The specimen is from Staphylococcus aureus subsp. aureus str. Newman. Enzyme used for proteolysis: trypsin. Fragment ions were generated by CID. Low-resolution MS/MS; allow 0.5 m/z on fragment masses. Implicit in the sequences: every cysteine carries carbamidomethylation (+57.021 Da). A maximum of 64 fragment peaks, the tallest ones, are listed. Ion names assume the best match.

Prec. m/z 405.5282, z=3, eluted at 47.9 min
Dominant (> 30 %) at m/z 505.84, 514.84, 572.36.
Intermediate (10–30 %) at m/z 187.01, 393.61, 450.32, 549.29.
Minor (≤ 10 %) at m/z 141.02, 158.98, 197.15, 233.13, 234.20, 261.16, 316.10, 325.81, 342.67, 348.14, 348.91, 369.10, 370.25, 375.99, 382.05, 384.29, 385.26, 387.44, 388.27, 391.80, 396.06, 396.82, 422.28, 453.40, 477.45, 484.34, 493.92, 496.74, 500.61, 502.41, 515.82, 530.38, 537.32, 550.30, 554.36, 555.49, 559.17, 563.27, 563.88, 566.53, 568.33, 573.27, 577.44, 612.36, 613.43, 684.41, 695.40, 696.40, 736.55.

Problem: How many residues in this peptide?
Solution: 10 amino acid residues.

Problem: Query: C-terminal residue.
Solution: Residue: lysine (K).

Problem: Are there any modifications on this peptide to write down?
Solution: The answer is no.

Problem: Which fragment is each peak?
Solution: 422.28: y3, 537.32: y4, 684.41: y5, 342.67: y5^2, 450.32: y7^2, 514.84: y8^2, 572.36: y9^2, 187.01: b2, 505.84: y8-18^2

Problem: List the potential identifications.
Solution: {"ADESKFDQFK": "very strong, 99%"}

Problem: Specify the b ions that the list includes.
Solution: b2.

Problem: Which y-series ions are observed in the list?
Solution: y3, y4, y5, y7, y8 and y9.